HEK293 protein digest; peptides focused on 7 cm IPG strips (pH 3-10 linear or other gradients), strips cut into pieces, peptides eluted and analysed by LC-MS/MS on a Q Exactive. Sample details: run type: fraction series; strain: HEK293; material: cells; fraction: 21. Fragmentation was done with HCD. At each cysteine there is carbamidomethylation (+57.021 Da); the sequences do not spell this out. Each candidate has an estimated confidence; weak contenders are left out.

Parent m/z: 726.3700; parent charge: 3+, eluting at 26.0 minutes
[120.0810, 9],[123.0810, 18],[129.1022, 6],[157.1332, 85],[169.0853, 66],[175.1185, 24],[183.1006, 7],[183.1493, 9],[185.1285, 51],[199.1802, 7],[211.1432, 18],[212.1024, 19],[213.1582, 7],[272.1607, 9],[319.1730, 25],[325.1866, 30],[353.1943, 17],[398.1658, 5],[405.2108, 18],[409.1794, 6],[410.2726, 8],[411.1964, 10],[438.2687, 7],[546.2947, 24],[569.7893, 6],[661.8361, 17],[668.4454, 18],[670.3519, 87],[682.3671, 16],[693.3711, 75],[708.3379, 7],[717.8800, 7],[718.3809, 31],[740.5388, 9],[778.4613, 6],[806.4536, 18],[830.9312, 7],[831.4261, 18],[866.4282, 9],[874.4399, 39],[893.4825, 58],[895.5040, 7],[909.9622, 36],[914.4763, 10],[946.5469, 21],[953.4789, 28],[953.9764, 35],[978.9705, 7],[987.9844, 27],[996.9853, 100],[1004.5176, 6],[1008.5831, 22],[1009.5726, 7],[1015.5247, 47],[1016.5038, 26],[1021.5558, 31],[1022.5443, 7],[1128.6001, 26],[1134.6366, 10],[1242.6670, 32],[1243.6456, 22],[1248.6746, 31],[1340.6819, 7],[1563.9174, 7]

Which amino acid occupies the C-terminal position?
It is arginine (R).

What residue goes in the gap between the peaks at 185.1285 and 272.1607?
They sit 87.0322 apart, and that matches serine (S) (residue mass 87.0320).

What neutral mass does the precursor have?
2176.088 Da, where the mass equals 3 times (m/z − 1.00728).

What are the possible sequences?
ALSSASTSSHNLQSIFNIGSR (99%)

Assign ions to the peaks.
y19(2+) 996.9853, a2 157.1332, y6 693.3711, y8 893.4825, b2 185.1285, y16(2+) 874.4399, y17(2+) 909.9622, y18(2+)+i 953.9764, y11 1248.6746, y9 1021.5558, y18(2+) 953.4789, y19-18(2+) 987.9844, y3 319.1730, y1 175.1185, y5 546.2947, y7 806.4536, y10 1134.6366, imm. F 120.0810, b3 272.1607, y15(2+) 830.9312, y9-17 1004.5176, b12-18(2+) 569.7893

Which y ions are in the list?
y1, y3, y5, y6, y7, y8, y9, y10, y11, y15, y16, y17, y18 and y19.

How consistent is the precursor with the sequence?
The calculated m/z comes out at 726.3697, for an error of +0.4 ppm.